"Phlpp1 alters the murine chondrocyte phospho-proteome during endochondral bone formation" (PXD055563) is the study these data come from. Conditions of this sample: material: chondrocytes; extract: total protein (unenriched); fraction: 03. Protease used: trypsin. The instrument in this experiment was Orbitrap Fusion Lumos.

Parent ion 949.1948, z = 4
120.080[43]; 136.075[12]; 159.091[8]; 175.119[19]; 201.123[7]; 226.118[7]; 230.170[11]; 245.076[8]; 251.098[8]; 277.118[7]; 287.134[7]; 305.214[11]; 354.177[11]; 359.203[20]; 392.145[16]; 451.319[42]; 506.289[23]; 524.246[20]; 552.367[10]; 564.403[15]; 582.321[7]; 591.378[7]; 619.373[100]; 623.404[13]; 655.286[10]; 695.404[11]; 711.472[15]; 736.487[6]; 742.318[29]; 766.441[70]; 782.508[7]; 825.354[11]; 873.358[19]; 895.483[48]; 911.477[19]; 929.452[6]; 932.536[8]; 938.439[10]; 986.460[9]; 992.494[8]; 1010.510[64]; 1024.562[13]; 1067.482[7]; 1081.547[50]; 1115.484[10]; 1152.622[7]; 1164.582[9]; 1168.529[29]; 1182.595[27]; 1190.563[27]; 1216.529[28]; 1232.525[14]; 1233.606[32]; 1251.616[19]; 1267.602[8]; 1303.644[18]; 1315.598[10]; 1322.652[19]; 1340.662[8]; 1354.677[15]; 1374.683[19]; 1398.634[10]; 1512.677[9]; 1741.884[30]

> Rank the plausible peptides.
[TMTpro]-SNLFEDATSALVTGQSYENM[Oxidation]VTEIMSMGYER
Match probability: 99%

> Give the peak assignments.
{"imm F": 120.080, "imm Y": 136.075, "y1": 175.119, "int. VT": 201.123, "int. ED": 245.076, "int. FE": 277.118, "y2-NH3": 287.134, "cleaved tag": 305.214, "int. FED": 392.145, "b2": 506.289, "y4": 524.246, "a3": 591.378, "b3": 619.373, "y5": 655.286, "y6": 742.318, "b4": 766.441, "y7": 873.358, "b5": 895.483, "b6-H2O": 992.494, "b6": 1010.510, "b7": 1081.547, "y9": 1115.484, "b8-H2O": 1164.582, "b8": 1182.595, "y10": 1216.529, "b9-H2O": 1251.616, "y11": 1315.598, "b10-H2O": 1322.652, "b10": 1340.662, "y12-CH4SO": 1398.634, "y13-CH4SO": 1512.677}
Likely also present: [TMTpro]-GTSTYDGFGLAWAISDYIATK[TMTpro], charge 3, m/z 949.17; its peaks: y1 451.319, y2 552.367, y3 623.404, y4 736.487, b6 929.452, b9 1190.563, b10 1303.644, b11 1374.683